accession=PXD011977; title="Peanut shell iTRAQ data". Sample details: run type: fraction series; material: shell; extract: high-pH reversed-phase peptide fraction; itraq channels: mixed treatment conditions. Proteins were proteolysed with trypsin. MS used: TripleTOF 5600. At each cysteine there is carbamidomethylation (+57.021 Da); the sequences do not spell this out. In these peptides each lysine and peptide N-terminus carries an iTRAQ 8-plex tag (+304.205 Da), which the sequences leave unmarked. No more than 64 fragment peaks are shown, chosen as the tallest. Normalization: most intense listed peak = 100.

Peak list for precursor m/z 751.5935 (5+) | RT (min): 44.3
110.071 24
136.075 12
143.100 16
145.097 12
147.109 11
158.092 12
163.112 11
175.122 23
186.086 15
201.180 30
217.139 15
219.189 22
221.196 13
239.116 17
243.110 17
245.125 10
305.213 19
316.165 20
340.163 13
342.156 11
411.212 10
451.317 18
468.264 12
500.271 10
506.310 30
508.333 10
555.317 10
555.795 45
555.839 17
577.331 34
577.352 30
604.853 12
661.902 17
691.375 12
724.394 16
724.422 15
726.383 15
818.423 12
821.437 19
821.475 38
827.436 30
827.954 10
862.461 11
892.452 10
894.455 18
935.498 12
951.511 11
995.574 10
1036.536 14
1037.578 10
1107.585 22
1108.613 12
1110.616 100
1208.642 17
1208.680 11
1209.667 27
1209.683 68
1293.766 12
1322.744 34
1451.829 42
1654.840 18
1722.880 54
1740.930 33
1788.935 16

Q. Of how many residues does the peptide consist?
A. 29 residues in total.

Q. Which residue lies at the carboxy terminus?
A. Arginine (R)

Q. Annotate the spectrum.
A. 175.12 is y1 +R; 506.31 is y4 +LAF; 577.35 is y5 +A; 724.42 is y6 +F; 821.48 is y7 +P; 935.50 is y8 +N; 468.26 is y8^2+; 1107.59 is y10 +AT; 1208.64 is y11 +T; 894.46 is y17^2+; 1110.62 is b4; 1209.68 is b5 +V; 661.90 is b6^2+ +I; 1451.83 is b7 +E; 827.44 is b9^2+ +SD; 1740.93 is b10 +S; 158.09 is y1-NH3; 818.42 is b9-H2O^2+; 1722.88 is b10-H2O; 862.46 is b10-NH3^2+; 186.09 is GQ internal; 239.12 is TH internal; 243.11 is GQG internal; 316.17 is PFA internal; 340.16 is THT internal; 110.07 is imm H; 305.21 is tag ion

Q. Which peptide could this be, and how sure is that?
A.
#1 KEEDVIESDSLIGQGVTHTATNPFALAFR, probability 0.99